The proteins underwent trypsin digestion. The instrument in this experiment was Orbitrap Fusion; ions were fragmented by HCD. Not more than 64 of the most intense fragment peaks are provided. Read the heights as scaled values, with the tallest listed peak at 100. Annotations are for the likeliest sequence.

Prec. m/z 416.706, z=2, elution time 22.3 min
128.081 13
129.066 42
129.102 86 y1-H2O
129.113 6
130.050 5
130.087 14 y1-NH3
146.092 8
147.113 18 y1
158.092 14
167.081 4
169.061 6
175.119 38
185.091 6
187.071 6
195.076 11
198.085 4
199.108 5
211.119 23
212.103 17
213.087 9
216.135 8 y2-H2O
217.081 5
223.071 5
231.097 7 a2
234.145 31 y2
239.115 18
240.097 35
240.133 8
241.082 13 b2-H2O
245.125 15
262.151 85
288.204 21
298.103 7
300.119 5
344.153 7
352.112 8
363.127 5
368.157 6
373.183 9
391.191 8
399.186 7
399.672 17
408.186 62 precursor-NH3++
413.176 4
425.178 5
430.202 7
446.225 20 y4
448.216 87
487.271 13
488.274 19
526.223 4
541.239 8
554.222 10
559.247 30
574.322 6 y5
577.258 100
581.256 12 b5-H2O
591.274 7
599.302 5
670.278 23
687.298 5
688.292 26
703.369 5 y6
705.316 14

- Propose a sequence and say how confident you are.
  EEKPDSK - 98%
Probably mixed in: QQEGESR, 2+, precursor 417.19. Ions: y1 175.12, y2 262.15, y3 391.19, y4 448.22, y5 577.26, y6 705.32